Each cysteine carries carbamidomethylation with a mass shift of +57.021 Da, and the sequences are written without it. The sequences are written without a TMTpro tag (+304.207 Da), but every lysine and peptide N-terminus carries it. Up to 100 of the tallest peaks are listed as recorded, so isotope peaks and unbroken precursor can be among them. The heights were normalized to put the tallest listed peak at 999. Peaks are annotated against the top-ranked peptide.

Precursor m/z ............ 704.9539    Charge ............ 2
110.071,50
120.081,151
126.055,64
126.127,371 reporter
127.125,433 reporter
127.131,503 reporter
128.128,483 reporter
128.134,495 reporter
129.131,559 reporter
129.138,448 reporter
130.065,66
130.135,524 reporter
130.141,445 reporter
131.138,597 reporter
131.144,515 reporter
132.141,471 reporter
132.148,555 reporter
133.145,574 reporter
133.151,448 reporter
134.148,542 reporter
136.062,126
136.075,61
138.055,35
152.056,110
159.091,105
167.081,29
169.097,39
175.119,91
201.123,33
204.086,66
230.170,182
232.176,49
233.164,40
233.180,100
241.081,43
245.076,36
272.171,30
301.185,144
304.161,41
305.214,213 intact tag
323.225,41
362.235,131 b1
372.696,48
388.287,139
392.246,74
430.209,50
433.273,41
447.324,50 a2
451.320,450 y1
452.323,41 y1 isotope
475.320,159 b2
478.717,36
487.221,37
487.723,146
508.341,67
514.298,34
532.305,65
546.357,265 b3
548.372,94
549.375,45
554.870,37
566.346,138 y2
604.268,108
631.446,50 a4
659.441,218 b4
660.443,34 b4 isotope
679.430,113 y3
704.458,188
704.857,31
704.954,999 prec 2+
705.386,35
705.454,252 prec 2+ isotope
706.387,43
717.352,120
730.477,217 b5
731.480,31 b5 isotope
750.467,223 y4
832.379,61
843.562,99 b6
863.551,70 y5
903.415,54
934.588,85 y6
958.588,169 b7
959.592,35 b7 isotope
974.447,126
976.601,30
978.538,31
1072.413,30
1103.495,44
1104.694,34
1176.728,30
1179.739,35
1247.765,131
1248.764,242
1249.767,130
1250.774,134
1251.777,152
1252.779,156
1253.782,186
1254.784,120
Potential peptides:
1. GLAIALDK | 99%
Modified residues: only the fixed ones
Calculated monoisotopic mass: 1407.8946 Da
Error: -1.0 ppm
Share of listed intensity explained: 71%
Bonds covered: 7 of 7
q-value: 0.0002
Measured neutral mass: 1407.893 Da

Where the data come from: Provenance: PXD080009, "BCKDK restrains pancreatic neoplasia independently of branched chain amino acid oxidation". The material is from Mus musculus. Conditions of this sample: material: pancreas tissue; extract: phosphopeptide enrichment (Fe-NTA). Digest: trypsin. Spectra were acquired by HCD fragmentation; the instrument was Orbitrap Fusion Lumos.